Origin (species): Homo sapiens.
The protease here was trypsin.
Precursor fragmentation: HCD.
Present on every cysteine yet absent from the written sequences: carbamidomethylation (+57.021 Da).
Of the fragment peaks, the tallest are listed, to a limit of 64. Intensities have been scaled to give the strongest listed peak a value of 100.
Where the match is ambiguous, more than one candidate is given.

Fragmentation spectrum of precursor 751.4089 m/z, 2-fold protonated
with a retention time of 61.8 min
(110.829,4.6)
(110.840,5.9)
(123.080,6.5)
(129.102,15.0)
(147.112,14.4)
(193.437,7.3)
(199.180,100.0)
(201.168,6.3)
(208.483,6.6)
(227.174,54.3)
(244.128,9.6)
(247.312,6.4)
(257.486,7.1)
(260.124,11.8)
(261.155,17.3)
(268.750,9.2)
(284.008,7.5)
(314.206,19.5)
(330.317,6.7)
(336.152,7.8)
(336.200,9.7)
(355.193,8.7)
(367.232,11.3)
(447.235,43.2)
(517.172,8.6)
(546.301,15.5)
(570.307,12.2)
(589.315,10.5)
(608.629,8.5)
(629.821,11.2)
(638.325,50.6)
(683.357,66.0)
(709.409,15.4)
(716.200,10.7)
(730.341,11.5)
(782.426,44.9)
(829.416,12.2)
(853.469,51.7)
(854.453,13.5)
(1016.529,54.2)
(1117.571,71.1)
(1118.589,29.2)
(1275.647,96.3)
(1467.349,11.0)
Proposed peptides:
1. LLSATYAVHVWNK (99%)
Error: -3.8 ppm
Explained intensity: 76%
Bonds covered: 11 of 12
Neutral mass: 1500.803 Da
Residues whose order the peaks leave open: none
Matched peaks: {"129.102": "y1-H2O", "147.112": "y1", "199.180": "a2", "227.174": "b2", "244.128": "y2-NH3", "260.124": "internal SAT", "261.155": "y2", "314.206": "b3", "336.152": "internal ATY", "336.200": "internal VHV", "367.232": "b4-H2O", "447.235": "y3", "546.301": "y4", "638.325": "y11(2+)", "683.357": "y5", "782.426": "y6", "853.469": "y7", "1016.529": "y8", "1117.571": "y9", "1275.647": "y11"}